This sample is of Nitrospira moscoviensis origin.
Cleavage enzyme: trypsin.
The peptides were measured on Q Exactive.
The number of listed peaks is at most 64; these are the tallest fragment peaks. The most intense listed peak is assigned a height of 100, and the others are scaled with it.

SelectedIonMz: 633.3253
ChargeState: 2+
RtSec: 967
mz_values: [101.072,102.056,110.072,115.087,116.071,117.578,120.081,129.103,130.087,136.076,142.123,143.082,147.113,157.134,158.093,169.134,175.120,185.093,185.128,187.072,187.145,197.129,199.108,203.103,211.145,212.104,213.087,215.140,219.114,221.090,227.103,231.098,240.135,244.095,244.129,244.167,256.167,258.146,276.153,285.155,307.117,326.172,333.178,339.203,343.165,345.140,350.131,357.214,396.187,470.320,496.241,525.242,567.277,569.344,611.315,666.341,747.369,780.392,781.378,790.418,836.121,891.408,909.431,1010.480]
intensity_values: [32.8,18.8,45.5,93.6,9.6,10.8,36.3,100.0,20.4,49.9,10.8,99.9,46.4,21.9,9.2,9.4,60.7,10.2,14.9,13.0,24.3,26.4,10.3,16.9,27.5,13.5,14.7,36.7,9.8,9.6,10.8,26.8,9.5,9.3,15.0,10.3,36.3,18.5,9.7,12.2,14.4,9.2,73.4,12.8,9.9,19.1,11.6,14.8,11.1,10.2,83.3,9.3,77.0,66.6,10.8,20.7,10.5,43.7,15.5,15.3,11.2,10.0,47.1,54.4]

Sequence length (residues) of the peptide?
Residues: 12.

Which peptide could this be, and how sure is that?
1) AALTENVAYGEK, probability 0.99

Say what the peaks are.
m/z 147.113: y1
m/z 276.153: y2
m/z 333.178: y3
m/z 496.241: y4
m/z 567.277: y5
m/z 666.341: y6
m/z 780.392: y7
m/z 909.431: y8
m/z 1010.480: y9
m/z 143.082: b2
m/z 256.167: b3
m/z 357.214: b4
m/z 129.103: y1-H2O
m/z 130.087: y1-NH3
m/z 258.146: y2-H2O
m/z 339.203: b4-H2O
m/z 115.087: a2
m/z 157.134: internal AL-CO
m/z 185.128: internal AL
m/z 187.072: internal GE
m/z 187.145: internal LT-CO
m/z 197.129: internal LT-H2O
m/z 203.103: internal TE-CO
m/z 213.087: internal TE-H2O
m/z 215.140: internal LT
m/z 231.098: internal TE
m/z 244.095: internal EN
m/z 285.155: internal NVA
m/z 345.140: internal TEN
m/z 102.056: imm. E
m/z 136.076: imm. Y

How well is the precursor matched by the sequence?
A theoretical m/z of 633.3222 puts the error at +4.8 ppm.

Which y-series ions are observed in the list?
y1, y2, y3, y4, y5, y6, y7, y8 and y9.